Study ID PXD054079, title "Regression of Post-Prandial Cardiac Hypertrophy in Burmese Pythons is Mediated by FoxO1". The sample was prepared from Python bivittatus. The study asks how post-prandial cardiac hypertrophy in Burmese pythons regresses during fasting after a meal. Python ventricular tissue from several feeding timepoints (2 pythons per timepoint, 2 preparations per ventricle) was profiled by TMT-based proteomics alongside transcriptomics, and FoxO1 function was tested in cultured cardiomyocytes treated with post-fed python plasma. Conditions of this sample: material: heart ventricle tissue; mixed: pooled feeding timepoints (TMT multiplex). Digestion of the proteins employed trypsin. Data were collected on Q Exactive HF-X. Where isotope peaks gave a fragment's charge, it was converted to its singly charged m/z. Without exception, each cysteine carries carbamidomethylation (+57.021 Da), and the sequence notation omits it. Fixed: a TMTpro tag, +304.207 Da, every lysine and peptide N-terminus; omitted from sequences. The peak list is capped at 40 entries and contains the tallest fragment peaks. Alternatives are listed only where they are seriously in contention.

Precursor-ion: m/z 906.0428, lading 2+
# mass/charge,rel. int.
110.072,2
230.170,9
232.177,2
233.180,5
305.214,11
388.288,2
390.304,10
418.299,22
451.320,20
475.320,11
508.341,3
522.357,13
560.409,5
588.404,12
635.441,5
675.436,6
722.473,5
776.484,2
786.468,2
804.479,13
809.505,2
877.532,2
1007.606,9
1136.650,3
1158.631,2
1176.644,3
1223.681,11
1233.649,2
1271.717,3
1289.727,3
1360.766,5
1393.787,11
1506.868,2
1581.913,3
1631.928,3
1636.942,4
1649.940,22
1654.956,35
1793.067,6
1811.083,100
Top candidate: IGISETPSSLAK
Est. probability: 0.99
Next best: -
Theoretical neutral mass: 1810.0697 Da | Precursor error: +0.7 ppm | Explained intensity: 74% | Bonds covered: 10 of 11 | Protein's organism: Python bivittatus | Measured neutral mass: 1810.071 Da
Labelled peaks: [(1811.08, "prec"), (418.30, "b1"), (451.32, "y1"), (804.48, "b5"), (522.36, "y2"), (588.40, "b3"), (475.32, "b2"), (305.21, "whole tag"), (1393.79, "y11"), (1223.68, "y9"), (390.30, "a1"), (1007.61, "y7"), (675.44, "b4"), (1360.77, "b11"), (722.47, "y4"), (635.44, "y3"), (560.41, "a3"), (1289.73, "b10"), (1176.64, "b9"), (1136.65, "y8"), (1271.72, "b10-H2O"), (786.47, "b5-H2O"), (776.48, "a5"), (809.51, "y5"), (1158.63, "b9-H2O")]